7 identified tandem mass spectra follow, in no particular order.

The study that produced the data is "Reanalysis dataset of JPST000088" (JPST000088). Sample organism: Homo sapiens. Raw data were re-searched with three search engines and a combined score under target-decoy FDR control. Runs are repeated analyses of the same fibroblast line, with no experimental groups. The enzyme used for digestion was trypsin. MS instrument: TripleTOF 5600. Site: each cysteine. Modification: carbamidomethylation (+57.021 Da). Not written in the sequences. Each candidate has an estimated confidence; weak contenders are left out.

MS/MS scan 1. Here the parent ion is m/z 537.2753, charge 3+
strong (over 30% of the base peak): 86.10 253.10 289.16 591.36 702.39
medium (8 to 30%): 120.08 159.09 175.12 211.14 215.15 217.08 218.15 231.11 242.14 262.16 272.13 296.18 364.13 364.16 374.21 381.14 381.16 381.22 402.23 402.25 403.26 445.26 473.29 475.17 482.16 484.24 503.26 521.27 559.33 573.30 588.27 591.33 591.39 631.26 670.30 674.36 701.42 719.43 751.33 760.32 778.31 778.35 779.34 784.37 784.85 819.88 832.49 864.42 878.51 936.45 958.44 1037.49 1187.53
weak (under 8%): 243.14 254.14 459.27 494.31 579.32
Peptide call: LEGDSEFLQPLYAK, 90%
Monoisotopic mass: 1608.8035 Da | Backbone bonds with an ion: 7 of 13 | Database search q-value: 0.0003 | From protein: Delta-sarcoglycan (SGCD, Q92629) | Species: Homo sapiens
Identified fragments: 86.10 -> imm L/I | 120.08 -> imm F | 218.15 -> y2 | 243.14 -> b2 | 296.18 -> y5^2+ | 374.21 -> internal PLY | 381.22 -> y3 | 494.31 -> y4 | 591.36 -> y5 | 631.26 -> b6 | 702.39 -> y6-NH3 | 760.32 -> b7-H2O | 778.31 -> b7 | 832.49 -> y7

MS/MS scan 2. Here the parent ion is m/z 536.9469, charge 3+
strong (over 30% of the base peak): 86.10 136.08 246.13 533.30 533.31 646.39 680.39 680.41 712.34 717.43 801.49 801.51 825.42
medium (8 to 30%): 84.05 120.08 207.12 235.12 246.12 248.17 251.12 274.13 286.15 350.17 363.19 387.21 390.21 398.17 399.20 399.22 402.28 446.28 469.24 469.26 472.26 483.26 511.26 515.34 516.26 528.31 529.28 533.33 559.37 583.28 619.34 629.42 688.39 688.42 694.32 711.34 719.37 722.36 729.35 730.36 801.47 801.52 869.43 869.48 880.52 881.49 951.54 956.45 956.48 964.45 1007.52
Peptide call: EQTGLEAYALGLDTK, 90%
Monoisotopic mass: 1607.8043 Da | Backbone bonds with an ion: 8 of 14 | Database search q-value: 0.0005 | From protein: Lanosterol synthase (LSS, P48449) | Species: Homo sapiens
Identified fragments: 84.05 -> imm E-H2O | 86.10 -> imm L/I | 136.08 -> imm Y | 248.17 -> y2 | 363.19 -> y3 | 398.17 -> b4-H2O | 511.26 -> b5-H2O | 516.26 -> y5-NH3 | 529.28 -> b5 | 533.30 -> y5 | 646.39 -> y6 | 711.34 -> b7-H2O | 717.43 -> y7 | 729.35 -> b7 | 951.54 -> y9

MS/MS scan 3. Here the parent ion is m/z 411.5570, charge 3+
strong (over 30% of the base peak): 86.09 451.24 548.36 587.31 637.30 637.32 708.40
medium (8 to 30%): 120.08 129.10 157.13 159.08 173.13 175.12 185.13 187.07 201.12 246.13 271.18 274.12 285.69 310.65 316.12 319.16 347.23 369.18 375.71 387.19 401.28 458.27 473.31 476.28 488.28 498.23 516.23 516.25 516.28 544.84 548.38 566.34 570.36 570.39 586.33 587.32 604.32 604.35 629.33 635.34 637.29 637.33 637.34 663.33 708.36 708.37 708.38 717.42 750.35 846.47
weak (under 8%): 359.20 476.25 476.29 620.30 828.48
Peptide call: SLGEEIQESLK, 99%
Monoisotopic mass: 1231.6296 Da | Backbone bonds with an ion: 5 of 10 | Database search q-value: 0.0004 | From protein: Nestin (NES, P48681) | Species: Homo sapiens
Identified fragments: 86.09 -> imm L/I | 173.13 -> a2 | 316.12 -> internal GEE | 347.23 -> y3 | 359.20 -> y6^2+ | 369.18 -> b4-H2O | 387.19 -> b4 | 458.27 -> y4-H2O | 476.28 -> y4 | 498.23 -> b5-H2O | 516.23 -> b5 | 586.33 -> y5-H2O | 587.31 -> y5-NH3 | 604.32 -> y5 | 629.33 -> b6 | 717.42 -> y6 | 846.47 -> y7

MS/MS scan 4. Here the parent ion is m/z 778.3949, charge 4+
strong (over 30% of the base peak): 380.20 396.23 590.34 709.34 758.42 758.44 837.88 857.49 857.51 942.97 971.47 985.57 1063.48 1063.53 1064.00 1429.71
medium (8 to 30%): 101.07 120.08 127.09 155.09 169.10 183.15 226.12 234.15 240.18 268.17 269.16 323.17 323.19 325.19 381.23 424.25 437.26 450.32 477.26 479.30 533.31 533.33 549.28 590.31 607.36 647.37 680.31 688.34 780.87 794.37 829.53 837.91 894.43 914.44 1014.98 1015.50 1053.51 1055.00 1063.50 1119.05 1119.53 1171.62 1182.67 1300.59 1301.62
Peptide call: GPPQPLPAVQPSGPINMEETRPEGSYFSK, 90%
Monoisotopic mass: 3109.5179 Da | Backbone bonds with an ion: 17 of 28 | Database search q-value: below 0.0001 | From protein: PALM2-AKAP2 fusion protein (PALM2AKAP2, Q9Y2D5) | Species: Homo sapiens
Identified fragments: 101.07 -> imm Q | 120.08 -> imm F | 155.09 -> b2 | 234.15 -> y2 | 325.19 -> internal VQP | 380.20 -> b4 | 477.26 -> b5 | 590.34 -> b6 | 688.34 -> y6 | 709.34 -> y19^3+ | 758.42 -> b8 | 780.87 -> y13^2+ | 837.88 -> y14^2+ | 857.49 -> b9 | 894.43 -> y15^2+ | 914.44 -> y8 | 942.97 -> y16^2+ | 971.47 -> y17^2+ | 985.57 -> b10 | 1014.98 -> y18^2+ | 1053.51 -> y9-NH3 | 1055.00 -> y19-NH3^2+ | 1063.50 -> y19^2+ | 1300.59 -> y11

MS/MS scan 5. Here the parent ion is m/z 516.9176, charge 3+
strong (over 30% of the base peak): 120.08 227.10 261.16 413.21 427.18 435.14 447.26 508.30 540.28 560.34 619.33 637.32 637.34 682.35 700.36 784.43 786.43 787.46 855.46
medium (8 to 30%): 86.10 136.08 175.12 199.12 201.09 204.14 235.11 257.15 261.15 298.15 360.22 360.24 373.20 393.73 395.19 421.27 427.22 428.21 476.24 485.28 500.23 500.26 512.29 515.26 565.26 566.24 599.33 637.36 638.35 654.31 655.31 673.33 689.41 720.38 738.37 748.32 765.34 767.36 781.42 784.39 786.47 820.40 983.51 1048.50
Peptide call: EYCIQAFESFVR, 90%
Monoisotopic mass: 1547.7079 Da | Backbone bonds with an ion: 7 of 11 | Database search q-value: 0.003 | From protein: Cullin-associated NEDD8-dissociated protein 1 (CAND1, Q86VP6) | Species: Homo sapiens
Identified fragments: 86.10 -> imm L/I | 120.08 -> imm F | 136.08 -> imm Y | 175.12 -> y1 | 421.27 -> y3 | 435.14 -> b3-H2O | 508.30 -> y4 | 540.28 -> y9-NH3^2+ | 566.24 -> b4 | 619.33 -> y5-H2O | 637.34 -> y5 | 765.34 -> b6 | 855.46 -> y7 | 983.51 -> y8

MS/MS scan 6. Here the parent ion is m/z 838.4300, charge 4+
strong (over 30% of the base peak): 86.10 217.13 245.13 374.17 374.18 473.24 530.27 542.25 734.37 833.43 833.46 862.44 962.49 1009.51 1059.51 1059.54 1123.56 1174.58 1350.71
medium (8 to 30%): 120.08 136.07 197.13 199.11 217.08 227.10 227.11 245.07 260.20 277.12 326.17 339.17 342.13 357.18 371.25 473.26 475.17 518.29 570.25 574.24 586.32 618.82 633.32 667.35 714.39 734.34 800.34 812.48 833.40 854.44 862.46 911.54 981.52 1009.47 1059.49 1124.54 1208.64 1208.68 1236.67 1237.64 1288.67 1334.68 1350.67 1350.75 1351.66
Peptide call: LTRPGSSYFNLNPFEVLQIDPEVTDEEIK, 90%
Monoisotopic mass: 3349.6718 Da | Backbone bonds with an ion: 12 of 28 | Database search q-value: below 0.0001 | From protein: DnaJ homolog subfamily C member 8 (DNAJC8, O75937) | Species: Homo sapiens
Identified fragments: 86.10 -> imm L/I | 120.08 -> imm F | 136.07 -> imm Y | 197.13 -> b2-H2O | 260.20 -> y2 | 326.17 -> internal IDP | 342.13 -> internal DPE | 371.25 -> b3 | 518.29 -> y4 | 530.27 -> y9^2+ | 542.25 -> internal PEVTD | 618.82 -> b11^2+ | 633.32 -> y5 | 667.35 -> b12-NH3^2+ | 714.39 -> internal PFEVLQ | 734.37 -> y6 | 833.43 -> y7 | 862.44 -> b8 | 981.52 -> a9 | 1009.51 -> b9 | 1059.51 -> y9 | 1123.56 -> b10 | 1350.67 -> b12 | 1350.71 -> b24-H2O^2+

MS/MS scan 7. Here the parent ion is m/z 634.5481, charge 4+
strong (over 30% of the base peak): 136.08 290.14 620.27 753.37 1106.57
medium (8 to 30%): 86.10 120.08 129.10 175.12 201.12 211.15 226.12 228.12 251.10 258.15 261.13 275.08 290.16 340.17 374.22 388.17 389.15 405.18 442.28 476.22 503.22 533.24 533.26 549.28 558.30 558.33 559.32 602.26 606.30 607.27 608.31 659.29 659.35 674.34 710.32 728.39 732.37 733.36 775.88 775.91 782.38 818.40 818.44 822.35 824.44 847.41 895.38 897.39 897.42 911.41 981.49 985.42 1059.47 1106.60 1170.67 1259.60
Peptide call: GVNCIDYYSGGDKPYLISGADDR, 90%
Monoisotopic mass: 2534.1384 Da | Backbone bonds with an ion: 12 of 22 | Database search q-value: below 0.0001 | From protein: Coatomer subunit beta' (COPB2, P35606) | Species: Homo sapiens
Identified fragments: 86.10 -> imm L/I | 136.08 -> imm Y | 175.12 -> y1 | 290.14 -> y2 | 388.17 -> internal NCI | 405.18 -> y3 | 476.22 -> y4 | 533.24 -> y5 | 602.26 -> y6-H2O | 620.27 -> y6 | 659.29 -> b6 | 732.37 -> y14^2+ | 733.36 -> y7 | 775.88 -> y15^2+ | 822.35 -> b7 | 985.42 -> b8 | 1106.57 -> y10